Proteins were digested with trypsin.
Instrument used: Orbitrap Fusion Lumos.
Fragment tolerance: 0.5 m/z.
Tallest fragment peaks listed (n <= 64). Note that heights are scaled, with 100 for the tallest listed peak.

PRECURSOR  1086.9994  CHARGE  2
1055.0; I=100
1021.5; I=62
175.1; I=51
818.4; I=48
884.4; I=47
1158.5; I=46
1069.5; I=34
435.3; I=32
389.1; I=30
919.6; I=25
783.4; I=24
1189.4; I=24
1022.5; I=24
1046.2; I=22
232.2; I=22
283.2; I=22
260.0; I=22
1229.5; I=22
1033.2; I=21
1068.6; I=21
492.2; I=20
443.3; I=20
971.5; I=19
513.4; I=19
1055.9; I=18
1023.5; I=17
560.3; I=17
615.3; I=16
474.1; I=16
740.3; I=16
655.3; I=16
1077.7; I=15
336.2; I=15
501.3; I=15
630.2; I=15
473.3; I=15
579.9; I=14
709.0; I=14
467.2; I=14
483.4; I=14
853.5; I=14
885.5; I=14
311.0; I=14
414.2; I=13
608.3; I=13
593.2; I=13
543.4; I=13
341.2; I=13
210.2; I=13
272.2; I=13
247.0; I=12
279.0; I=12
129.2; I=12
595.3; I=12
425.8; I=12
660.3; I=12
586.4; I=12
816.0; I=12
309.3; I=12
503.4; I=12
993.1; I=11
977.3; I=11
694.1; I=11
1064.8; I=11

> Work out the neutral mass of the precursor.
By the relation M = (m/z − 1.00728) × 2, M is 2171.984 Da.

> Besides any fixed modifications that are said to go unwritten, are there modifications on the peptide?
Yes (oxidation on M3).

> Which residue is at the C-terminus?
Residue: arginine (R).

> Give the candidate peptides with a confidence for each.
STM[Oxidation]MAGVSYAHHTQYGFLR
Confidence in the match: probable
Competing matches: STMM[Oxidation]AGVSYAHHTQYGFLR (outside chance)

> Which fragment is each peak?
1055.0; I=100 n/a
1021.5; I=62 y8
175.1; I=51 y1
818.4; I=48 y14²⁺
884.4; I=47 y7
1158.5; I=46 y9
1069.5; I=34 n/a
435.3; I=32 y3
389.1; I=30 n/a
919.6; I=25 y16²⁺
783.4; I=24 y6
1189.4; I=24 n/a
1022.5; I=24 y8 iso1
1046.2; I=22 n/a
232.2; I=22 n/a
283.2; I=22 n/a
260.0; I=22 n/a
1229.5; I=22 y10
1033.2; I=21 n/a
1068.6; I=21 n/a
492.2; I=20 y4
443.3; I=20 n/a
971.5; I=19 n/a
513.4; I=19 n/a
1055.9; I=18 n/a
1023.5; I=17 n/a
560.3; I=17 n/a
615.3; I=16 y10²⁺
474.1; I=16 n/a
740.3; I=16 y12²⁺
655.3; I=16 y5
1077.7; I=15 n/a
336.2; I=15 b3
501.3; I=15 n/a
630.2; I=15 n/a
473.3; I=15 n/a
579.9; I=14 y9²⁺
709.0; I=14 n/a
467.2; I=14 b4
483.4; I=14 n/a
853.5; I=14 n/a
885.5; I=14 y7 iso1
311.0; I=14 n/a
414.2; I=13 n/a
608.3; I=13 n/a
593.2; I=13 n/a
543.4; I=13 n/a
341.2; I=13 n/a
210.2; I=13 n/a
272.2; I=13 n/a
247.0; I=12 n/a
279.0; I=12 n/a
129.2; I=12 n/a
595.3; I=12 b6
425.8; I=12 n/a
660.3; I=12 n/a
586.4; I=12 n/a
816.0; I=12 n/a
309.3; I=12 n/a
503.4; I=12 n/a
993.1; I=11 y17²⁺
977.3; I=11 n/a
694.1; I=11 b7
1064.8; I=11 n/a

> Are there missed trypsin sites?
No, none.